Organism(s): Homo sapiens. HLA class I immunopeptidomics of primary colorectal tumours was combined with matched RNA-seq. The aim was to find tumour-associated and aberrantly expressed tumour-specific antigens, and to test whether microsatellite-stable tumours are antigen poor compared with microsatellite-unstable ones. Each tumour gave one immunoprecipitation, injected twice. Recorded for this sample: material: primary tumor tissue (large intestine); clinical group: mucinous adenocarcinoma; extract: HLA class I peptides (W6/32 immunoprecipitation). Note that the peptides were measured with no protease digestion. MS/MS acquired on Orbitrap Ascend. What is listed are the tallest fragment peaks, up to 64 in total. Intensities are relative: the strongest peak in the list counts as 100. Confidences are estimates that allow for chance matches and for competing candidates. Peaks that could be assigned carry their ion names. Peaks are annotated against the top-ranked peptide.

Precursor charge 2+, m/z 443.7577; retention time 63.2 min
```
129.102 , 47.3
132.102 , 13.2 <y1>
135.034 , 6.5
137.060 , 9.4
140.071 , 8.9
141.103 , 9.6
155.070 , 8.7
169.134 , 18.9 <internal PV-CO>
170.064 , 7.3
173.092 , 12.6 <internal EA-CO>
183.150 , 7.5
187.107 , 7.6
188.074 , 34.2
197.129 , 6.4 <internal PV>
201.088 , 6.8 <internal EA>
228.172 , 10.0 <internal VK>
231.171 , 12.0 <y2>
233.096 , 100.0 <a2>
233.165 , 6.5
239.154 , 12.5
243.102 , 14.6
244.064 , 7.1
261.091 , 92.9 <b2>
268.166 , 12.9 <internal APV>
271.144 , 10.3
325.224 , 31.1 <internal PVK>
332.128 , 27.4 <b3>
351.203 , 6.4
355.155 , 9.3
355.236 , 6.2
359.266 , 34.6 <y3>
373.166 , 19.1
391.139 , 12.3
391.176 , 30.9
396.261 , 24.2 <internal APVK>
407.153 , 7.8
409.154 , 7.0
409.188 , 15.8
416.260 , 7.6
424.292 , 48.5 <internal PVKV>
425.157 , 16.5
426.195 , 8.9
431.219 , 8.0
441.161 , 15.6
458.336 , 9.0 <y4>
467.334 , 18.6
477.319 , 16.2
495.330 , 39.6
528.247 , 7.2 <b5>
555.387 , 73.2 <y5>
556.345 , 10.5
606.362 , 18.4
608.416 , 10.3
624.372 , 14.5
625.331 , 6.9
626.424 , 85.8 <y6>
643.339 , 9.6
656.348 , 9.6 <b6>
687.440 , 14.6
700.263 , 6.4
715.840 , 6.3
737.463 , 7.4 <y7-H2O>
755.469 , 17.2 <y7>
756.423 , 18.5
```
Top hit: MEAPVKVI (99%)
Chemical formula: C40H71N9O11S | Error: +1.7 ppm | Share of listed intensity explained: 54% | Bonds covered: 7 of 7 | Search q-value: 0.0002